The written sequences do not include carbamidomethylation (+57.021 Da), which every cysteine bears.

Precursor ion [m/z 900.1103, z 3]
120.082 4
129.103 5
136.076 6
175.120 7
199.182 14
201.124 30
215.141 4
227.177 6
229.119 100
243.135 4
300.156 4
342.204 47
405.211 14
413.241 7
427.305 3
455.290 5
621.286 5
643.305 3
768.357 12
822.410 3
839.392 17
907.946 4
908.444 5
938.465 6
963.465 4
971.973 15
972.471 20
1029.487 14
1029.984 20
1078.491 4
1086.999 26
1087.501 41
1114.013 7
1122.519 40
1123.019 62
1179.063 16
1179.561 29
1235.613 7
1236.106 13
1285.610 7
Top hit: VEIIAN(deam)DQGNRTTPSYVAFTDTER (confidence 85%) / VEILAN(deam)DQGNRTTPSYVAFTDTER (confidence 10%)
The I/L forms fit the peaks equally well.
Mods: deamidation on N6; Mass error: +7.7 ppm; Intensity explained: 99%; Bond coverage: 15 of 23; Order not shown by the fragments: V1-E2, G9-N10, R11-T13, P14-Y16, T20-D21, T22-E23
Fragment assignments (top candidate): 229.12 -> b(2), 1123.02 -> y(20)++ isotope, 342.20 -> b(3), 1087.50 -> y(19)++ isotope, 1122.52 -> y(20)++, 201.12 -> a(2), 1179.56 -> y(21)++ isotope, 1087.00 -> y(19)++, 1029.98 -> y(18)++ isotope, 972.47 -> y(17)++ isotope, 839.39 -> y(7), 1179.06 -> y(21)++, 971.97 -> y(17)++, 405.21 -> y(3), 199.18 -> int. II-CO, 1029.49 -> y(18)++, 1236.11 -> y(22)++ isotope, 768.36 -> y(6), 1235.61 -> y(22)++, 413.24 -> int. IIAN(deam), 1285.61 -> y(11), 175.12 -> y(1), 1114.01 -> y(20)-NH3++, 227.18 -> int. II, 938.47 -> y(8), 136.08 -> Y immonium, 455.29 -> b(4), 621.29 -> y(5), 908.44 -> y(16)++ isotope, 300.16 -> int. IAN(deam), 963.47 -> y(17)-NH3++, 243.14 -> int. EI, 1078.49 -> y(19)-NH3++, 907.95 -> y(16)++, 215.14 -> int. EI-CO, 120.08 -> F immonium, 643.31 -> y(11)++, 822.41 -> y(14)++

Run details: The sample was taken from Homo sapiens. Sample conditions: method: Q Exactive, LC-MS/MS. The sample was digested using trypsin. Fragmentation method: HCD.